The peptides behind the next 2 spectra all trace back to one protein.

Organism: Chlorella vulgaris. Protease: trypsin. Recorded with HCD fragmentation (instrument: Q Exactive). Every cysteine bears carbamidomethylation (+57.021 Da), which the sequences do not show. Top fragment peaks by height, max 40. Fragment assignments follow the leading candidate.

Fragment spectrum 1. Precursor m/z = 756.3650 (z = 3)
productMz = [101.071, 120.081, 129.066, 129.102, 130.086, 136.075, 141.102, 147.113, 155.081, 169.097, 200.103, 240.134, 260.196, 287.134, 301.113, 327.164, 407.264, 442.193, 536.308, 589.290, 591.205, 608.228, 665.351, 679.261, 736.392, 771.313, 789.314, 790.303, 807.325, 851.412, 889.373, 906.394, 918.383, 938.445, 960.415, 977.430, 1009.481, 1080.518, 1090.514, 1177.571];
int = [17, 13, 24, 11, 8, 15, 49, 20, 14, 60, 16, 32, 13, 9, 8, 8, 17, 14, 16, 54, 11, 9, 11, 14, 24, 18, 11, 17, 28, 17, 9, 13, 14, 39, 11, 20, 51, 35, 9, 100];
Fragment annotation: 1177.57 y11, 169.10 int. PA, 589.29 y11++, 1009.48 y9, 141.10 int. PA-CO, 938.45 y8, 1080.52 y10, 240.13 int. PAA, 807.33 b9, 129.07 b2, 736.39 y6, 977.43 b11, 147.11 y1, 851.41 y7, 790.30 b9-NH3, 101.07 a2, 407.26 y3, 200.10 b3, 536.31 y4, 136.08 Y immonium, 442.19 int. PAASD, 906.39 b10, 120.08 F immonium, 260.20 y2, 665.35 y5, 129.10 y1-H2O, 789.31 b9-H2O, 889.37 b10-NH3, 1090.51 b12, 287.13 b4, 130.09 y1-NH3, 327.16 int. PAAS, 301.11 int. DNA
Peptide call: GAASGYDNAVALPAASDAEEFLK
Confidence in the match: firm, 99%

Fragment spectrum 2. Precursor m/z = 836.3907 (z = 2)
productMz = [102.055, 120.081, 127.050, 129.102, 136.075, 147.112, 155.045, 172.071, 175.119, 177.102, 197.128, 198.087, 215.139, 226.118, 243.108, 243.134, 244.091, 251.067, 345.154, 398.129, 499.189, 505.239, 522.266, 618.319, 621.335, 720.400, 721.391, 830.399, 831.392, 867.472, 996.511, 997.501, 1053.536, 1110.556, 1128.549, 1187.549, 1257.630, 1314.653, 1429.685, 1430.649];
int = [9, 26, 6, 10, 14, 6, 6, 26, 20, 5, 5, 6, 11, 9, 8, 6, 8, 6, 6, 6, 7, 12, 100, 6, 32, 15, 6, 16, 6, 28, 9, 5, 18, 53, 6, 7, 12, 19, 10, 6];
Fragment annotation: 522.27 y4, 1110.56 y10, 621.34 y5, 867.47 y7, 120.08 F immonium, 172.07 b2, 175.12 y1, 1314.65 y12, 1053.54 y9, 720.40 y6, 136.08 Y immonium, 1257.63 y11, 505.24 y4-NH3, 1429.69 y13, 996.51 y8, 102.06 E immonium, 243.11 b3, 244.09 int. ADG, 155.05 b2-NH3, 398.13 b5-NH3, 197.13 int. VP
Peptide call: GNADGFGGEFVVPSYR
Confidence in the match: firm, 99%

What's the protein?
33kDa oxygen evolving protein of photosystem II (D9Q98_002581, A0A9D4TTL9).

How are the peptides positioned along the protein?
GNADGFGGEFVVPSYR (189-204), GAASGYDNAVALPAASDAEEFLK (215-237).

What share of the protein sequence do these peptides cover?
They cover 39 of 297 residues (13%).